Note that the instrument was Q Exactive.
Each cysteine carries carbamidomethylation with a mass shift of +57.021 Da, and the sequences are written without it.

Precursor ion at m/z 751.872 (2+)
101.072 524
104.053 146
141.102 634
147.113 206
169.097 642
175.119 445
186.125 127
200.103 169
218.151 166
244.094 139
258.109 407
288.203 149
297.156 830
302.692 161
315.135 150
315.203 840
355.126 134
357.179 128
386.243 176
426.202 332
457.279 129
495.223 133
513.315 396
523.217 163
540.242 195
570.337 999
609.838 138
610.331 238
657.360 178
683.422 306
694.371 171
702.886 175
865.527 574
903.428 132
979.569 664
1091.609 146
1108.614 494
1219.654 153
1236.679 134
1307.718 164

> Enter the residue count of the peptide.
The peptide is 13 residues long.

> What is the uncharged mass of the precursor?
The calculation (m/z − 1.00728) × 2 returns 1501.729 Da.

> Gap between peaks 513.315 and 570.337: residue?
The residue mass of glycine (G) is 57.021, which matches the gap of 57.022.

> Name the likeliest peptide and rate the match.
PAQENIS(+79.97)LGPQIR
Confidence: very strong

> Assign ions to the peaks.
Imm-Q 101.072 | a2 141.102 | b2 169.097 | y1 175.119 | internal-AQ 200.103 | internal-EN 244.094 | internal-QE 258.109 | y2 288.203 | b3 297.156 | internal-ENI 357.179 | b4 426.202 | y4 513.315 | b5-17 523.217 | b5 540.242 | y5 570.337 | y6 683.422 | precursor-98^2+ 702.886 | y8-98 865.527 | y9-98 979.569 | y10-98 1108.614 | y11-98 1236.679 | y12-98 1307.718